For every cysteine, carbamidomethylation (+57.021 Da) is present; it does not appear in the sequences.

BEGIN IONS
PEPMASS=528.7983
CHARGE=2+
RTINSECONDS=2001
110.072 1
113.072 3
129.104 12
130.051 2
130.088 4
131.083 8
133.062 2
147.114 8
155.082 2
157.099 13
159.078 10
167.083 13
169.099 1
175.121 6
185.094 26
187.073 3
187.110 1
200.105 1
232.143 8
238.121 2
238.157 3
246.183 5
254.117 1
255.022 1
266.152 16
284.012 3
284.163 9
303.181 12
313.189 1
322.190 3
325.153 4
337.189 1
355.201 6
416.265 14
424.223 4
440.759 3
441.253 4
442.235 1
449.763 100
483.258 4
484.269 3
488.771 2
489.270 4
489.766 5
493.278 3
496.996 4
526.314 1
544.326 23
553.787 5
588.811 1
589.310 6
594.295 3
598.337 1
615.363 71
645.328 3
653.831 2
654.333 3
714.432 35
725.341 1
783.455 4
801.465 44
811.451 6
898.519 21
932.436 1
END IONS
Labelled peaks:
ion	m/z
y1+	175.121
y2+	232.143
y3+	303.181
y4+	416.265
y5+	544.326
y6+	615.363
y7+	714.432
y8+	801.465
y9+	898.519
y9++	449.763
y10++	493.278
b2+	159.078
b5+	442.235
y6-NH3+	598.337
y8-H2O+	783.455
y9-H2O++	440.759
y9-NH3++	441.253
y10-H2O++	484.269
b3-H2O+	238.121
b4-H2O+	325.153
b5-H2O+	424.223
a2+	131.083
internal-SP-CO	157.099
internal-SP-H2O	167.083
internal-SV-H2O	169.099
internal-SP	185.094
internal-SV	187.110
internal-AQ	200.105
internal-PSV-H2O	266.152
internal-PSV	284.163
internal-AQL	313.189
internal-PSVA	355.201
internal-PSVAQ	483.258
Best candidate: ASPSVAQLAGR
ID confidence: confident, 99%
Competing matches: none found
PTMs: none
Monoisotopic mass: 1055.5724 Da
Bond coverage: 10 of 10
Organism: Homo sapiens
Precursor neutral mass: 1055.582 Da
Residues whose order the peaks leave open: none

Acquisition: In terms of species, the sample is from Homo sapiens. Ions fragmented via HCD.